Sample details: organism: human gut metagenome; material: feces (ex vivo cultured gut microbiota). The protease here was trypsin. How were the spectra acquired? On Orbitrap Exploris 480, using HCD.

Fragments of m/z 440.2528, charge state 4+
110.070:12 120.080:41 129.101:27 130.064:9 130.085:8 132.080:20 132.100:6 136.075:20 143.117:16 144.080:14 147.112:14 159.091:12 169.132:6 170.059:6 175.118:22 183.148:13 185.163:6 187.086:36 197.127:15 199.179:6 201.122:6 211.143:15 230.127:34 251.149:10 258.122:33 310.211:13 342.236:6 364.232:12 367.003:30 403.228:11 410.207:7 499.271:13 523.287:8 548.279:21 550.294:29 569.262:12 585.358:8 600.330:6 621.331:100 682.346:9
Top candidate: LLHIPERADIPENIK, probability 55% / LLHLPERADIPENIK, probability 30%
I/L variants: identical fragment masses.
Precursor neutral mass: 1756.982 Da
Peak assignments, taking the likeliest candidate: {"y1-H2O": 129.101, "y1": 147.112, "imm(H)": 110.070, "b3": 364.232, "y1-NH3": 130.085, "b9++": 523.287, "a2": 199.179, "y5": 600.330}